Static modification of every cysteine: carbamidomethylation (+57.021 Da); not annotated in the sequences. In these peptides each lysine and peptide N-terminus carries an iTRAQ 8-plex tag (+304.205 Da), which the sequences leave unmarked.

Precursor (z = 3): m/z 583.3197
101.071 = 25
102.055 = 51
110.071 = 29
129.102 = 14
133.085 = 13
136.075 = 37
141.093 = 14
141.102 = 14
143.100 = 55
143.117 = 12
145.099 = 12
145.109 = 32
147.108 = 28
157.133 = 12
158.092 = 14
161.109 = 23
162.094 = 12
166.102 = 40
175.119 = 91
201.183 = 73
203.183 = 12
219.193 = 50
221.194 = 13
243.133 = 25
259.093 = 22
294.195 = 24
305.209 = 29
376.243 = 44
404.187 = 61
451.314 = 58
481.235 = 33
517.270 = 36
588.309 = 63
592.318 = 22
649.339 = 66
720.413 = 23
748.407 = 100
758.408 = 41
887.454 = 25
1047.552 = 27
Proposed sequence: ATDGVIEGIAIGGDR, probability 0.99
Calculated monoisotopic mass: 1746.9419 Da
Precursor error: -2.6 ppm
Explained intensity: 52%
Bonds covered: 11 of 14
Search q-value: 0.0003
Order taken from the database: T2-D3, G12-D14
Identified fragments: 102.055 (immonium E); 158.092 (y1-NH3); 175.119 (y1); 243.133 (int(IE)); 305.209 (whole tag); 376.243 (b1); 404.187 (y4); 517.270 (y5); 588.309 (y6); 592.318 (b3); 649.339 (b4); 720.413 (a5); 748.407 (b5); 758.408 (y8); 887.454 (y9); 1047.552 (b8)

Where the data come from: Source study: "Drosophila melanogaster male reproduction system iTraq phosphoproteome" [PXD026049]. Derived from Drosophila melanogaster. Sample details: material: male reproductive system (testis, accessory gland, ejaculatory duct, ejaculatory bulb); extract: TiO2 phosphopeptide enrichment; mixed conditions: Wolbachia wMel-infected and uninfected males, 3 replicates each. Digestion: trypsin. The mass spectrometer used was Q Exactive HF, with HCD as the fragmentation method.